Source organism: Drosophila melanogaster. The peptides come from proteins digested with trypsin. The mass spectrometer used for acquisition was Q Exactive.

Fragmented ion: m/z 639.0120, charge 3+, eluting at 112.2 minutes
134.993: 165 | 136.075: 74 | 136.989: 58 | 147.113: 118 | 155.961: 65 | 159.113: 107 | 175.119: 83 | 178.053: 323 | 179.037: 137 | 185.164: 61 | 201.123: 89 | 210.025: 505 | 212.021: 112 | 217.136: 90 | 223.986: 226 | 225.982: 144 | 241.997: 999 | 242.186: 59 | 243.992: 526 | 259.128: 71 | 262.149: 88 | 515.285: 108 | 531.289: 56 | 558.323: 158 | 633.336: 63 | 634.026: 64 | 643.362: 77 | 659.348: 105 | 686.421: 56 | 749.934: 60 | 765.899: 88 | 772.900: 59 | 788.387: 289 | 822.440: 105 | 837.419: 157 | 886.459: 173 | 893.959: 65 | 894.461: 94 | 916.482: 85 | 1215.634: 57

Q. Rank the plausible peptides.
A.
1. KIETEVADLKEQLNER (0.99)

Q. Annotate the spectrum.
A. 175.119 y_1, 242.186 b_2, 515.285 y_8++, 531.289 y_4, 633.336 precursor-NH3+++, 659.348 y_5, 772.900 y_13++, 788.387 y_6, 837.419 y_14++, 886.459 b_8, 893.959 y_15++, 894.461 y_15++ isotope, 916.482 y_7, 1215.634 y_10

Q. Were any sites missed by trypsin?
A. 2; cleavage was missed after K1 and K10.